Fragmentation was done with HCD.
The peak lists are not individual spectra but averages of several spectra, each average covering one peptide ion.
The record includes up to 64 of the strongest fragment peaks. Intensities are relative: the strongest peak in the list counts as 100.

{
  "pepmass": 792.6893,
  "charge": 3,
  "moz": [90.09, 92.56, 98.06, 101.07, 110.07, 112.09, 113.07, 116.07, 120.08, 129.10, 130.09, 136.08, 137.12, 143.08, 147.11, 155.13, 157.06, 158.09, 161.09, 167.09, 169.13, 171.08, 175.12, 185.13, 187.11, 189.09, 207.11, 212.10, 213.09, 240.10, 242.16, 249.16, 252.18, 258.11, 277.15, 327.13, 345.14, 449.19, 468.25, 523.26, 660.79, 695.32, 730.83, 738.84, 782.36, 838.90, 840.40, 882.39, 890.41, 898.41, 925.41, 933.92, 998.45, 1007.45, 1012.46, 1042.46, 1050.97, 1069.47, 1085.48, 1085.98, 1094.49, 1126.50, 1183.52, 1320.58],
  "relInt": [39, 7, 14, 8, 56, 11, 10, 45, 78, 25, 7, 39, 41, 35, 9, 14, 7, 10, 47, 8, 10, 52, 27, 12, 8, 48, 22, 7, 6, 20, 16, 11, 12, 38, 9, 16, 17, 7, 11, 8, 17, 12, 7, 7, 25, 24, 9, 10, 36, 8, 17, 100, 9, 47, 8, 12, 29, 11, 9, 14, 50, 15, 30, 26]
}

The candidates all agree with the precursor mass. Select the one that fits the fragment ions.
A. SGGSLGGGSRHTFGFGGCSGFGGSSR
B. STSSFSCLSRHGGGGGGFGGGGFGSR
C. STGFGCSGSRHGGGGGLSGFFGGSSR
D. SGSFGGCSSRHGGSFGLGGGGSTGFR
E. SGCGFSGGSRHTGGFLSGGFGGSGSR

The answer is B, STSSFSCLSRHGGGGGGFGGGGFGSR.

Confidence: 99%
Peak assignments:
mz,ion
175.12,y1
523.26,y5
898.41,y10
1012.46,y12
1069.47,y13
1126.50,y14
1183.52,y15
1320.58,y16
660.79,y16^2
738.84,y17^2
782.36,y18^2
838.90,y19^2
890.41,y20^2
933.92,y21^2
1007.45,y22^2
1050.97,y23^2
1094.49,y24^2
189.09,b2
158.09,y1-NH3
925.41,y21-NH3^2
998.45,y22-H2O^2
1042.46,y23-NH3^2
1085.48,y24-H2O^2
1085.98,y24-NH3^2
171.08,b2-H2O
258.11,b3-H2O
345.14,b4-H2O
161.09,a2
110.07,imm. H
112.09,imm. R-NH3
120.08,imm. F